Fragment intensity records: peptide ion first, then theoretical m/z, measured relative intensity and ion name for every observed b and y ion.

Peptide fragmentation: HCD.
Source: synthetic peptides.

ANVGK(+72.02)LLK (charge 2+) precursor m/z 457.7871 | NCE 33
147.113 0.258 (y1), 186.087 0.850 (b2), 260.197 0.265 (y2), 285.156 0.037 (b3), 342.177 0.019 (b4), 365.247 0.020 (y6(2+)), 373.281 0.220 (y3), 542.293 0.008 (b5), 573.397 0.177 (y4), 630.419 1.000 (y5)
655.377 0.008 (b6), 729.487 0.544 (y6), 843.530 0.085 (y7)

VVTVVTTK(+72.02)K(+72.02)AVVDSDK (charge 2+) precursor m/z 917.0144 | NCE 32
147.113 0.764 (y1), 199.144 0.717 (b2), 300.192 1.000 (b3), 349.172 0.417 (y3), 399.260 0.803 (b4), 464.199 0.316 (y4), 498.329 0.039 (b5), 563.267 0.604 (y5), 617.830 0.102 (y10(2+)), 662.336 0.139 (y6)
700.424 0.073 (b7), 733.373 0.719 (y7), 786.448 0.092 (b14(2+)), 900.540 0.127 (b8), 933.489 0.692 (y8), 1100.656 0.038 (b9), 1133.605 0.131 (y9), 1234.652 0.434 (y10), 1335.700 0.360 (y11), 1434.769 0.246 (y12)
1533.837 0.130 (y13), 1634.885 0.033 (y14)

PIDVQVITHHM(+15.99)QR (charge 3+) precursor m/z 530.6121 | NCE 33
175.119 0.317 (y1), 211.144 0.272 (b2), 294.140 0.084 (y4(2+)), 303.178 0.076 (y2), 326.171 0.481 (b3), 362.669 0.136 (y5(2+)), 413.193 0.147 (y6(2+)), 425.239 0.111 (b4), 450.213 0.168 (y3), 469.735 0.151 (y7(2+))
519.269 0.215 (y8(2+)), 553.298 0.189 (b5), 583.298 0.217 (y9(2+)), 587.272 0.426 (y4), 632.833 0.256 (y10(2+)), 652.366 0.133 (b6), 690.346 1.000 (y11(2+)), 724.331 0.367 (y5), 746.888 0.393 (y12(2+)), 825.378 0.575 (y6)
866.498 0.015 (b8), 938.463 0.429 (y7), 1037.531 0.226 (y8), 1165.589 0.069 (y9)

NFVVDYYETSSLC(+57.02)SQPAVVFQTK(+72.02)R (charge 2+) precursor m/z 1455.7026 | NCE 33
175.119 0.238 (y1), 262.119 0.348 (b2), 361.187 0.509 (b3), 575.282 0.121 (b5), 751.410 0.499 (y5), 850.478 0.511 (y6), 949.547 0.180 (y7), 1117.636 1.000 (y9), 1245.695 0.133 (y10), 1332.727 0.170 (y11)

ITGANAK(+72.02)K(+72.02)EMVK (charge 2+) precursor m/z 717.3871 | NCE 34
147.113 0.481 (y1), 215.139 0.335 (b2), 246.181 0.199 (y2), 272.160 0.208 (b3), 343.198 0.078 (b4), 377.222 0.264 (y3), 453.752 0.056 (y6(2+)), 457.241 0.049 (b5), 489.270 0.048 (y7(2+)), 506.264 0.408 (y4)
528.278 0.062 (b6), 546.292 0.057 (y8(2+)), 706.380 0.822 (y5), 906.496 0.870 (y6), 977.534 0.724 (y7), 1057.552 0.056 (b9), 1091.577 0.642 (y8), 1162.614 0.152 (y9), 1219.635 1.000 (y10), 1287.661 0.048 (b11)
1320.683 0.350 (y11)